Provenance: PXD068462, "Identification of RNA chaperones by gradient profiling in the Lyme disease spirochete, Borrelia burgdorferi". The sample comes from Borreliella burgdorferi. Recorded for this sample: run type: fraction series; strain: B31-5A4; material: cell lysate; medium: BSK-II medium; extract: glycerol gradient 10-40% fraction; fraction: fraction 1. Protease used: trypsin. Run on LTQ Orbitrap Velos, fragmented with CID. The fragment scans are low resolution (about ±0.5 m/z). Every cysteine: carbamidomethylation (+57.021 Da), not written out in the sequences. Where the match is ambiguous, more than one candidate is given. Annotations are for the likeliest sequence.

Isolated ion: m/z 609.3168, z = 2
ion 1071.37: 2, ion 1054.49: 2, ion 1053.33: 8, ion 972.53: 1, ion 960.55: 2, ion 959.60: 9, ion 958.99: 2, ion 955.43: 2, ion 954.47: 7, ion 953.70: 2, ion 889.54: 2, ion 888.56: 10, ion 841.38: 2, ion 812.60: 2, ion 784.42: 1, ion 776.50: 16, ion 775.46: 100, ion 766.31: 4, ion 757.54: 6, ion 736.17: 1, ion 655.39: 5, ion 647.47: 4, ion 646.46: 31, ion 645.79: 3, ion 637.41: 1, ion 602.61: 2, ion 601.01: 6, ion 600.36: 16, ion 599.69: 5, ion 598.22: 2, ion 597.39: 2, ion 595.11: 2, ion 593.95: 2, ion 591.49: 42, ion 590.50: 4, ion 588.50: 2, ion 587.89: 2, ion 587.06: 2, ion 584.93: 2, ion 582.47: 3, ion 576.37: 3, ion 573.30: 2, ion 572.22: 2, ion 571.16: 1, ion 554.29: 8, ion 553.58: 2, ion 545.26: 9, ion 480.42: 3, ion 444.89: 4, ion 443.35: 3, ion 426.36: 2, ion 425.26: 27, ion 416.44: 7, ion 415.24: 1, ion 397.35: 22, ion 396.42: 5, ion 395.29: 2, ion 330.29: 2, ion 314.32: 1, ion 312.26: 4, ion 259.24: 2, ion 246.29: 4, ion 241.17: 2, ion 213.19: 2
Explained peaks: y2 +VK 246.29, y4 +GI 416.44, y6 +TE 646.46, y7 +E 775.46, y8 +I 888.56, y8²⁺ 444.89, y9 +A 959.60, y9²⁺ 480.42, b4 443.35, b5 +E 572.22, b9 972.53, y7-H2O 757.54, b3-H2O 312.26, b4-H2O 425.26, b5-H2O 554.29, b6-H2O 655.39, b8-H2O 841.38, b9-H2O 954.47, y5 or y10²⁺ 545.26, parent-H2O²⁺ 600.36, b4-H2O iso1 426.36, y6 iso1 647.47, y7 iso1 776.50, y8 iso1 889.54, b9-H2O iso1 955.43, y9 iso1 960.55
Sequences that fit:
1. EEAIETEGIVK: confident, 99%
Modified residues: none
Chemical formula: C52H88N12O21
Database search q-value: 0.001
From protein: Translation initiation factor IF-1 (infA, O51191)
Position in protein: 5-15
Organism: Borreliella burgdorferi
Precursor neutral mass: 1216.619 Da
Order not shown by the fragments: T6-E7, G8-I9, V10-K11